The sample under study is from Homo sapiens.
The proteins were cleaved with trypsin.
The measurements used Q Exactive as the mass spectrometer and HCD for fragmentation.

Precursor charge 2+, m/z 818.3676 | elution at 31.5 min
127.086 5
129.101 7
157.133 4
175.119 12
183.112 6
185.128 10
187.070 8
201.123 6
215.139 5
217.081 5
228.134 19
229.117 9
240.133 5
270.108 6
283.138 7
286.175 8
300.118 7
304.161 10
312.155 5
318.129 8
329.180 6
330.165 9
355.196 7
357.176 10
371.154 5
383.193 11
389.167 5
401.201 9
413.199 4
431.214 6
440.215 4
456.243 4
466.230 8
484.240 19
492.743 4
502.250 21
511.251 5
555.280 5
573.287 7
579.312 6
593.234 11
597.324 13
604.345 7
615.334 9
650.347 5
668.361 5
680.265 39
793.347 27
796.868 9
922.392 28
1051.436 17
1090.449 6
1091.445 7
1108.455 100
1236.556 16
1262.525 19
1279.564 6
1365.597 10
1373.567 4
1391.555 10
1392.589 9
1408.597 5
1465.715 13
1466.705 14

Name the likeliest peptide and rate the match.
1) GAVEK[Carbamyl]GEELSC[Carbamidomethyl]EER (confidence 0.90)

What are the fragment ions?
{"y1": 175.119, "int. LS-H2O": 183.112, "int. GE": 187.070, "int. LS": 201.123, "b3": 228.134, "int. VE": 229.117, "y2": 304.161, "int. ELS-H2O": 312.155, "a4": 329.180, "int. ELS": 330.165, "b4": 357.176, "b5-NH3": 511.251, "y4": 593.234, "y5": 680.265, "y6": 793.347, "y7": 922.392, "y8": 1051.436, "y9-H2O": 1090.449, "y9-H2O isotope": 1091.445, "y9": 1108.455, "y10-NH3": 1262.525, "y10": 1279.564, "y11": 1408.597}

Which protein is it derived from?
14-3-3 protein sigma (SFN, P31947), residues 28 to 41.